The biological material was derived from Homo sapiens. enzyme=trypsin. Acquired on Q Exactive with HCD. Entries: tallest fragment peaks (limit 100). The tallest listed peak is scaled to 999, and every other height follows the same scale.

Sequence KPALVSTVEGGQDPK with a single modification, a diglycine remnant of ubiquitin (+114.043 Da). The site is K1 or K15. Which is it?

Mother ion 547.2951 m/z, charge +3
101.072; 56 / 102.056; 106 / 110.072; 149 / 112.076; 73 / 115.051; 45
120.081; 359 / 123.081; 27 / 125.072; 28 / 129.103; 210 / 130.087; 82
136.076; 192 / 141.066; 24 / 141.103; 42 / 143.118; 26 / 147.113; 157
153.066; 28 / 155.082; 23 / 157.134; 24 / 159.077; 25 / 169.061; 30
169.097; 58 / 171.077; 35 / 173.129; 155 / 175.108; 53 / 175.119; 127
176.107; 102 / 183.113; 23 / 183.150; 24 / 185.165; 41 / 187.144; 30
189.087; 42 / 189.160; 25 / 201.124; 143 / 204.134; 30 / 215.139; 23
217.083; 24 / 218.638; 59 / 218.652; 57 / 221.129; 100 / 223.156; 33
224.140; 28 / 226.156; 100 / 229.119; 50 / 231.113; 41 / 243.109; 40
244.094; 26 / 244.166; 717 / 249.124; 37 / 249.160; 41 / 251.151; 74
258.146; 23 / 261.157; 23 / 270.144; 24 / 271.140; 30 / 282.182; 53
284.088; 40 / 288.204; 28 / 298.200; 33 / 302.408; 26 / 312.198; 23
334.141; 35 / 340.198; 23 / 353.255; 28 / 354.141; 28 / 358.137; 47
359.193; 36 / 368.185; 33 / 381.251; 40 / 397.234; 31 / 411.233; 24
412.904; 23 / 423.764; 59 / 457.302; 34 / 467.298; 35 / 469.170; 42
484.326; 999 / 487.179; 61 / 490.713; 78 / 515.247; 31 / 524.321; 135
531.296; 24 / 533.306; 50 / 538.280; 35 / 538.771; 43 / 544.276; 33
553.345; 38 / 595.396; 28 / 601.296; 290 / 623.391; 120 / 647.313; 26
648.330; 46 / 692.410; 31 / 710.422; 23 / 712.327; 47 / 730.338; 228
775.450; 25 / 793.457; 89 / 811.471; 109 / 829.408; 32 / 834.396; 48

y1 at 147.113, y2 at 244.166 and y7 at 730.338 can be matched with the modification on K1, but not with it on K15. Site: K1. Peptide: K(gg)PALVSTVEGGQDPK.

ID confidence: 0.99
Peaks accounted for: 101.072: immonium Q | 102.056: immonium E | 129.103: y1-H2O | 130.087: y1-NH3 | 147.113: y1 | 226.156: y2-H2O | 243.109: internal-GGQ | 244.094: internal-EGG | 244.166: y2 | 282.182: internal-PAL | 312.198: b5(2+) | 340.198: b2 | 358.137: internal-GGQD | 359.193: y3 | 381.251: internal-PALV | 397.234: b7-H2O(2+) | 411.233: b3 | 524.321: b4 | 544.276: y5 | 595.396: a5 | 601.296: y6 | 623.391: b5 | 692.410: b6-H2O | 710.422: b6 | 712.327: y7-H2O | 730.338: y7 | 793.457: b7-H2O | 811.471: b7 | 829.408: y8